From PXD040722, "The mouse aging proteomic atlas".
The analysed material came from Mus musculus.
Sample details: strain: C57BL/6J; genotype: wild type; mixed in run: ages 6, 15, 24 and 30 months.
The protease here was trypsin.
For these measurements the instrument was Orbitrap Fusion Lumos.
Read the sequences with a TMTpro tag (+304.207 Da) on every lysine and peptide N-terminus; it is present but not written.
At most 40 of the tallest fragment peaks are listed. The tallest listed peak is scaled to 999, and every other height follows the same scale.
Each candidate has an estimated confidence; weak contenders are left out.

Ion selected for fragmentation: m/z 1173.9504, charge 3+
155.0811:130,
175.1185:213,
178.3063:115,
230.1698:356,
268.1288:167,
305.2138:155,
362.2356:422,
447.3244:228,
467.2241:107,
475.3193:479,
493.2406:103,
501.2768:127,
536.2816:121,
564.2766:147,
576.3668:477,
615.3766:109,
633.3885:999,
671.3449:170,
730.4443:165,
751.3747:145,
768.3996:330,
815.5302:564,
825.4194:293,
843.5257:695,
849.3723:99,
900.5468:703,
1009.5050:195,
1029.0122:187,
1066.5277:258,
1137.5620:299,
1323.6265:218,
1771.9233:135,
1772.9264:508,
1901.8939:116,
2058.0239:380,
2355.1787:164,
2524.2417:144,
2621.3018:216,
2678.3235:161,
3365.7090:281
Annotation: 155.0811 [internal GP] | 175.1185 [y1] | 268.1288 [internal P[Oxidation]GP] | 305.2138 [tag ion] | 362.2356 [b1] | 447.3244 [a2] | 467.2241 [internal P[Oxidation]GPAGA] | 475.3193 [b2] | 501.2768 [y5] | 576.3668 [b3] | 615.3766 [b4-H2O] | 633.3885 [b4] | 671.3449 [y7] | 730.4443 [b5] | 751.3747 [y8-NH3] | 768.3996 [y8] | 815.5302 [a6] | 825.4194 [y9] | 843.5257 [b6] | 900.5468 [b7] | 1009.5050 [y11] | 1066.5277 [y12] | 1137.5620 [y13] | 1323.6265 [y15]
Hits:
  GLTGPIGP[Oxidation]P[Oxidation]GPAGAP[Oxidation]GDKGEAGPSGPP[Oxidation]GPTGAR [35%]
  GLTGPIGPP[Oxidation]GP[Oxidation]AGAP[Oxidation]GDKGEAGPSGPP[Oxidation]GPTGAR [35%]
Same sequence; the site is what is uncertain.
Precursor neutral mass: 3518.829 Da